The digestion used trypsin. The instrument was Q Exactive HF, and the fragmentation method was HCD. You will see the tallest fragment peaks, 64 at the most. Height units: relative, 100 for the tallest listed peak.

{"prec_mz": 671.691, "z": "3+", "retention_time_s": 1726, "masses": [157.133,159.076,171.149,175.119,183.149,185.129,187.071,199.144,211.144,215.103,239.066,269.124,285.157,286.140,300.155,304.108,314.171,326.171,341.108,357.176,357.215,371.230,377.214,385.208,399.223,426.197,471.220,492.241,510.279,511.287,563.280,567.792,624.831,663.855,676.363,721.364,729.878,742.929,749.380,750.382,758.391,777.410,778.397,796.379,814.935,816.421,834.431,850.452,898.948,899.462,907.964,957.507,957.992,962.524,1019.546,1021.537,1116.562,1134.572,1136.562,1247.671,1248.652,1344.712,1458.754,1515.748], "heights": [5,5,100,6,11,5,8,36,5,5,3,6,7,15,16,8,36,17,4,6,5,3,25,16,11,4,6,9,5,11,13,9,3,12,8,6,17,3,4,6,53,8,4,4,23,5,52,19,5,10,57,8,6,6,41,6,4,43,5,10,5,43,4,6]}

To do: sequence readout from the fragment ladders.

From precursor m/z 671.691 and charge 3+, the neutral mass comes to 2012.051 Da.

y-ion ladder, read starting at the C-terminus, from H2O plus a proton (19.018):
y1 175.119: +156.101 = R
y3 377.214: +202.095 = perhaps A + M, or C + V, or T + T (order unknown)
y4 492.241: +115.027 = D
y5 563.280: +71.039 = A
y6 676.363: +113.083 = L/I
y7 777.410: +101.047 = T
y8 834.431: +57.021 = G
y9 962.524: +128.093 = K
y10 1019.546: +57.022 = G
y11 1134.572: +115.026 = D
y13 1344.712: +210.140 = perhaps L/I + P (order unknown)
y14 1458.754: +114.042 = N
Beyond the last y ion, up to the whole peptide (MH+): 554.30 = residues not identified by this step

From a start of one proton (1.007), the b ions read from the N-terminal end:
b2 199.144: +198.137 = tentatively V + V
b3 314.171: +115.027 = D
b4 385.208: +71.037 = A

The complement of y 1458.754 lies 170.10 from b 385.208: perhaps A + V, or G + L/I (order unknown)

These singly charged ions give only part of the sequence: [198.137 Da]DA[170.10 Da]N[210.140 Da]DGKGTLAD[202.095 Da]R. Each L may be isoleucine.

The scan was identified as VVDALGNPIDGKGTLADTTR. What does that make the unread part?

- VV: calculated 198.137, observed 198.137
- LG: calculated 170.106, observed 170.10
- PI: calculated 210.137, observed 210.140
- TT: calculated 202.095, observed 202.095
Its calculated mass is 2012.054 Da, and the precursor gives 2012.051.

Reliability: secure, 99%
Peak assignments: 175.119: y1 +R; 377.214: y3 +TT; 492.241: y4 +D; 563.280: y5 +A; 676.363: y6 +L; 777.410: y7 +T; 834.431: y8 +G; 962.524: y9 +K; 1019.546: y10 +G; 510.279: y10++; 1134.572: y11 +D; 567.792: y11++; 1344.712: y13 +PI; 1458.754: y14 +N; 729.878: y14++; 758.391: y15++ +G; 814.935: y16++ +L; 850.452: y17++ +A; 907.964: y18++ +D; 957.507: y19++ +V; 199.144: b2 +VV; 314.171: b3 +D; 385.208: b4 +A; 816.421: y8-H2O; 1116.562: y11-H2O; 663.855: y13-H2O++; 721.364: y14-NH3++; 749.380: b8-NH3; 171.149: a2; 357.215: a4; 157.133: int(AL-CO); 159.076: int(GT); 183.149: int(PI-CO); 185.129: int(AL); 187.071: int(DA); 211.144: int(PI); 215.103: int(VD); 269.124: int(GNP); 285.157: int(LGN); 286.140: int(VDA); 300.155: int(DAL); 326.171: int(PID); 357.176: int(DALG); 399.223: int(VDAL); 511.287: int(PIDGK)